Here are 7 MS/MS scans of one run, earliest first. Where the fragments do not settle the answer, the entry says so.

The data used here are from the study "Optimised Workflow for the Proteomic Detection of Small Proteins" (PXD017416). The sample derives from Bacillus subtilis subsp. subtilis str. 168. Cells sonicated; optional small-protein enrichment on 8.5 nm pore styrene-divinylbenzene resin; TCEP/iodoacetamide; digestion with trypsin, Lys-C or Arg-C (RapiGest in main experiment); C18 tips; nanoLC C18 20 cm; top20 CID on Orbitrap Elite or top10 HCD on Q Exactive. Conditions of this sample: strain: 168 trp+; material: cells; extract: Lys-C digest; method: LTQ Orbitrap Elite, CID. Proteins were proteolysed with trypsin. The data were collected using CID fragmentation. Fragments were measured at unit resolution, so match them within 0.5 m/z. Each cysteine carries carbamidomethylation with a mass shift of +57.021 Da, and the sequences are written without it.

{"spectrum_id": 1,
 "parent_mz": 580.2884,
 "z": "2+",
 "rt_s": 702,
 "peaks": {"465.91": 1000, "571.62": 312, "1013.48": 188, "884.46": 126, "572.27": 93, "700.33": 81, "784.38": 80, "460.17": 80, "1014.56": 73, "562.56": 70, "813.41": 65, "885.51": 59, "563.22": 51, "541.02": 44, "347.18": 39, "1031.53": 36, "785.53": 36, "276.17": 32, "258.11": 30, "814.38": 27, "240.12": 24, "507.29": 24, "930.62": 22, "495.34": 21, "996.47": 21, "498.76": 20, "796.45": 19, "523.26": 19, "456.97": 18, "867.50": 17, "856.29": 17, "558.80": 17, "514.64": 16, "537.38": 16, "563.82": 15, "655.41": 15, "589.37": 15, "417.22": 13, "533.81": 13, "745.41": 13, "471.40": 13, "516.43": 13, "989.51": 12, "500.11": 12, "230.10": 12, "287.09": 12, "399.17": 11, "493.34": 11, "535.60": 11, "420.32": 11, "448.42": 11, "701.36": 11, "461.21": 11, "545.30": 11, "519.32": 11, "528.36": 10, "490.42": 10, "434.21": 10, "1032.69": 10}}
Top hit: NDGQRELAEK
Confidence: 0.99
Measured neutral mass: 1158.562 Da
Peak annotations: y2-H2O+ at 258.11; y2+ at 276.17; y3+ at 347.18; y4+ at 460.17; y4+ M+1 at 461.21; y8++ at 465.91; b9++ at 507.29; p-H2O++ at 571.62; b6+ at 700.33; b6+ M+1 at 701.36; b7+ at 813.41; b7+ M+1 at 814.38; b8+ at 884.46; b8+ M+1 at 885.51; y8+ at 930.62; b9-NH3+ at 996.47; b9+ at 1013.48; b9+ M+1 at 1014.56

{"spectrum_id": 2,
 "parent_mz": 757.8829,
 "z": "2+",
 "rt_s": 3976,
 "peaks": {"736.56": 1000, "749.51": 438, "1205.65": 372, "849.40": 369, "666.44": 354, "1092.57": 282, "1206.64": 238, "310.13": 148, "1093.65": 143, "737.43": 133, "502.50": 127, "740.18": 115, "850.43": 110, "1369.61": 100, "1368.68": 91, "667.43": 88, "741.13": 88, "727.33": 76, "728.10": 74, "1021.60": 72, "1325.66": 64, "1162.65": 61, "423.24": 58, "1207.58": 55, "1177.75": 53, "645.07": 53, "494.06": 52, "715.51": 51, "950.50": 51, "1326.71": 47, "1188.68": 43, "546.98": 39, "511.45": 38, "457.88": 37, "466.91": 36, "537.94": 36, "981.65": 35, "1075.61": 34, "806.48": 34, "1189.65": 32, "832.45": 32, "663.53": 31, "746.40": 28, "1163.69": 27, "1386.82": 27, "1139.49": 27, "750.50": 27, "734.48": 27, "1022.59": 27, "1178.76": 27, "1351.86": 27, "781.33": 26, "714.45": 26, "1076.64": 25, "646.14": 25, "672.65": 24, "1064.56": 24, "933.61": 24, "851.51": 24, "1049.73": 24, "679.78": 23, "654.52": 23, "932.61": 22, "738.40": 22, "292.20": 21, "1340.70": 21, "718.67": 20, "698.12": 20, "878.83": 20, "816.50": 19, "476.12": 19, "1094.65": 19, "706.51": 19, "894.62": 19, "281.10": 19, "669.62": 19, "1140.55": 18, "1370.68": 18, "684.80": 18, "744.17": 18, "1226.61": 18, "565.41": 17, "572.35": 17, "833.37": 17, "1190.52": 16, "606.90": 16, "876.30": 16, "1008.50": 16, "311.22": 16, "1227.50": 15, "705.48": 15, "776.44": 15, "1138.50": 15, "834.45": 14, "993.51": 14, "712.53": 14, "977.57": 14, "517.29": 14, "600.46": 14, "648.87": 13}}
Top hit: unassigned
Measured neutral mass: 1513.751 Da

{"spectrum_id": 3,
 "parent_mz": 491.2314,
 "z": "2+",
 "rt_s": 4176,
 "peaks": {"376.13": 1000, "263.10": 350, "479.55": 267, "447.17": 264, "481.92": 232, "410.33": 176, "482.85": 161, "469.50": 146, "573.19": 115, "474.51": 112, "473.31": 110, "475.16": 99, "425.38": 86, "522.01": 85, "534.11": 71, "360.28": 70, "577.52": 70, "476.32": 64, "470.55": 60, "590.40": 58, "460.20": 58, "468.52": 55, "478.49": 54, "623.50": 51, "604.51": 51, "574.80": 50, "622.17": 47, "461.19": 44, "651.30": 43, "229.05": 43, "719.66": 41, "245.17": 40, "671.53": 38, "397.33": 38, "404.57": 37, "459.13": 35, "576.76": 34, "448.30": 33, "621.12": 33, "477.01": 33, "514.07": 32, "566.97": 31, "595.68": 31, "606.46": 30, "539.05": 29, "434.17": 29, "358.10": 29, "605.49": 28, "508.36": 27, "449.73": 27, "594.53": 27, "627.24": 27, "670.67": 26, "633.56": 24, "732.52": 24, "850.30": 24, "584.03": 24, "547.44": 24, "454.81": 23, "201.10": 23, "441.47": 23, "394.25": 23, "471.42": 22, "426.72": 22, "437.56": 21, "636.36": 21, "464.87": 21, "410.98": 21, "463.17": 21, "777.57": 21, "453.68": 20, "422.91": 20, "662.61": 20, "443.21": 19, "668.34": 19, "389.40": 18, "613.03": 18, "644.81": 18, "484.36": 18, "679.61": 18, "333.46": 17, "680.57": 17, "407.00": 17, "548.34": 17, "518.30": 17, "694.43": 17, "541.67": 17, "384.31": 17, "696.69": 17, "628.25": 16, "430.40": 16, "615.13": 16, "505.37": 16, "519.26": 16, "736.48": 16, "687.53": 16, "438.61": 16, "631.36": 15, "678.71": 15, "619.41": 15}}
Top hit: no confident match
Measured neutral mass: 980.448 Da

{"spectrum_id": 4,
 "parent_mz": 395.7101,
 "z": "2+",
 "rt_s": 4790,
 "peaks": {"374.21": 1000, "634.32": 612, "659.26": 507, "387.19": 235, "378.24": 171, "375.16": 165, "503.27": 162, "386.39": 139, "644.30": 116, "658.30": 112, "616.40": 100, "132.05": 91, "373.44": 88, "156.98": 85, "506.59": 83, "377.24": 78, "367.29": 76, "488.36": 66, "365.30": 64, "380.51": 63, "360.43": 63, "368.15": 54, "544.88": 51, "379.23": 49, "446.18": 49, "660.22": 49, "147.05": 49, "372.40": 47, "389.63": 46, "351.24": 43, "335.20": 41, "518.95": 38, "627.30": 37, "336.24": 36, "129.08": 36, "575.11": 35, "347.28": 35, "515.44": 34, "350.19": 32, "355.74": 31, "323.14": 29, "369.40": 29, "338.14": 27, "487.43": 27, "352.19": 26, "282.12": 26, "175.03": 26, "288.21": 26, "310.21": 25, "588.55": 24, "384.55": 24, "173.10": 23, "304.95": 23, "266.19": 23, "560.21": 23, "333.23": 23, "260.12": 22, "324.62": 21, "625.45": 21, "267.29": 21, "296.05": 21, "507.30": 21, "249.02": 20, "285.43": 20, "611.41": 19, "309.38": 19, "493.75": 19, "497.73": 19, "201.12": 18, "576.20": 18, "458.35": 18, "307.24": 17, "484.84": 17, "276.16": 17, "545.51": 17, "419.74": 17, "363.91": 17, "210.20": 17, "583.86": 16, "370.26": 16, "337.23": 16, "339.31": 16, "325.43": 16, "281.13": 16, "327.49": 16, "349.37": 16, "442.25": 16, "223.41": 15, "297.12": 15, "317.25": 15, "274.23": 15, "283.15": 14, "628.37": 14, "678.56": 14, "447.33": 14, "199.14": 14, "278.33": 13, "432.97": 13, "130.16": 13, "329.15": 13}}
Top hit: not identified
Measured neutral mass: 789.406 Da

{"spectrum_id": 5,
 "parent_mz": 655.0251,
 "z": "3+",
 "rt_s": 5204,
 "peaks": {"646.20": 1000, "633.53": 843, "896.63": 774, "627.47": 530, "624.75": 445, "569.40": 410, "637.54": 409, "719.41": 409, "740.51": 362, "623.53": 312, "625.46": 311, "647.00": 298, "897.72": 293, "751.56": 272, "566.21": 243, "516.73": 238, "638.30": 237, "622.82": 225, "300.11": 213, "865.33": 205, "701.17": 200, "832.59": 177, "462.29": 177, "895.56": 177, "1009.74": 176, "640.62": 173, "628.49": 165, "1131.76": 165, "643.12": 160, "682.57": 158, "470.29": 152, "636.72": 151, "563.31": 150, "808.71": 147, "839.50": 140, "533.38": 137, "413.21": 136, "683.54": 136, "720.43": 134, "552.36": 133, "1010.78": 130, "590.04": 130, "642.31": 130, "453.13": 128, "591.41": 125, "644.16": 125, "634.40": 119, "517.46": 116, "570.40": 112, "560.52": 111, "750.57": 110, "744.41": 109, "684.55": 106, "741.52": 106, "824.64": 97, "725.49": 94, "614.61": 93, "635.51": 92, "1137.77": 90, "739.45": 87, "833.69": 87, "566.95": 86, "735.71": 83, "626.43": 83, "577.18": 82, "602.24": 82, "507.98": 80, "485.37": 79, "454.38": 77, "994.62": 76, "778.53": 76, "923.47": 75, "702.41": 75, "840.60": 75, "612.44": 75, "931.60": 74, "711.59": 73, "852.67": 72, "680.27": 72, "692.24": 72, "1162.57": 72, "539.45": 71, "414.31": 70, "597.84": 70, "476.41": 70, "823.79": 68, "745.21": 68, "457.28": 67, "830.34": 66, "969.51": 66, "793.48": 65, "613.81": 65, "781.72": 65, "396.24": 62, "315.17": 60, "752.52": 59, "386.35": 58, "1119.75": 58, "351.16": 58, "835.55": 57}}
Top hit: AYLQELGTRVIGVTGSNGK
Confidence: 0.98
Measured neutral mass: 1962.053 Da
Peak annotations: y5+ at 462.29; b4+ at 476.41; b9++ at 516.73; y6+ at 563.31; b11++ at 622.82; y13++ at 623.53; b13++ at 701.17; y8+ at 719.41; y8+ M+1 at 720.43; y15++ at 744.41; b14++ at 751.56; y16++ at 808.71; b16++ at 823.79; y9+ at 832.59; y9+ M+1 at 833.69; y17++ at 865.33; y10+ at 931.60; b10+ at 1131.76

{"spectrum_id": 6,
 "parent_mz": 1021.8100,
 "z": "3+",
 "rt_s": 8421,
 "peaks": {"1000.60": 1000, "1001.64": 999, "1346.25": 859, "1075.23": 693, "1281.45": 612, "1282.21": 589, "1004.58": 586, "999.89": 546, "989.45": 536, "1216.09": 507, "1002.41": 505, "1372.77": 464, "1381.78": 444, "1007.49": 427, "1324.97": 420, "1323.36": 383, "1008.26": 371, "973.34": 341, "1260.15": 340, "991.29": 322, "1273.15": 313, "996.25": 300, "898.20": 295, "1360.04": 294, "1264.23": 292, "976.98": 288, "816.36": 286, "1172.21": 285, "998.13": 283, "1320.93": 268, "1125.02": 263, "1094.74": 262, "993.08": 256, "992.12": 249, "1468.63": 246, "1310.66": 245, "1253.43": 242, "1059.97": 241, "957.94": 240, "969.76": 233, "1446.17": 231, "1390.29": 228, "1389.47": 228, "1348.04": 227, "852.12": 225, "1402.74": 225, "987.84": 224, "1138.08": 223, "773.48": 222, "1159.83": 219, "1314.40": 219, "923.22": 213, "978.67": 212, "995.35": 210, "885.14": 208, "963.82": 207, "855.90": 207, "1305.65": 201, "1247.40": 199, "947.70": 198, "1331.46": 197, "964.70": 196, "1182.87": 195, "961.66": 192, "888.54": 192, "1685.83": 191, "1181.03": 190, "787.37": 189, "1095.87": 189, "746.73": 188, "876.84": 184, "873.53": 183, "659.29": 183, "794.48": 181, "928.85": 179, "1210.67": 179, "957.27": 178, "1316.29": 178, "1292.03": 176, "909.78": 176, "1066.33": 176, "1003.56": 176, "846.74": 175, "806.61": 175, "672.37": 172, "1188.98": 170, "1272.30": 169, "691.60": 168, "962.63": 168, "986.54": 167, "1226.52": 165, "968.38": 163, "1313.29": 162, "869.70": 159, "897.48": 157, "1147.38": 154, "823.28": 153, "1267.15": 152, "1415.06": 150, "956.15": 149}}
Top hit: no reliable match
Measured neutral mass: 3062.408 Da

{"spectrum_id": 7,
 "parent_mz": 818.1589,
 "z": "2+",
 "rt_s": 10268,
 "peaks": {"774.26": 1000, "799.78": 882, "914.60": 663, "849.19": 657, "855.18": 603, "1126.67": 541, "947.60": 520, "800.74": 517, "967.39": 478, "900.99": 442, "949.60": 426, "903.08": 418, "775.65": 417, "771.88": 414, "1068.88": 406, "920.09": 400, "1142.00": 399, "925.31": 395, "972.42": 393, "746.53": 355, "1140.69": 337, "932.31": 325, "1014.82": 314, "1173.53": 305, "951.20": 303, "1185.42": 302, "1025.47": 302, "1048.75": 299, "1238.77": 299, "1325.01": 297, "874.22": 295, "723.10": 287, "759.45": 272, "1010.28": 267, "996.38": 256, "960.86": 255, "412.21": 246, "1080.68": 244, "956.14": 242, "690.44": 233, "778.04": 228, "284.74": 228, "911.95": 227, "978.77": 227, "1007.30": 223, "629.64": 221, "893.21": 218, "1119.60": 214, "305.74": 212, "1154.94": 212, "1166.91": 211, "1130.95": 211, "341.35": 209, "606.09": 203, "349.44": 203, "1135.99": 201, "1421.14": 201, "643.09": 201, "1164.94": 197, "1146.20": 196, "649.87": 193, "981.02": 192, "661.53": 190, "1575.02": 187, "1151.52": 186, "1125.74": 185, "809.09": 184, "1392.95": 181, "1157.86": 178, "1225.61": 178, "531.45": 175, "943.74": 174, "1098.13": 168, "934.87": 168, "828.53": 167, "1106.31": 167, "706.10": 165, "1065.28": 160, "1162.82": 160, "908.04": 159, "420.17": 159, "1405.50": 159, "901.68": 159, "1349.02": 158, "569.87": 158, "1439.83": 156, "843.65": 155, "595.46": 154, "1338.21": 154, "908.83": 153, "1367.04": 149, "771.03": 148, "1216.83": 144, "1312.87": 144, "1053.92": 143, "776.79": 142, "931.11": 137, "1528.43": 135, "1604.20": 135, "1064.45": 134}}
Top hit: no confident match
Measured neutral mass: 1634.303 Da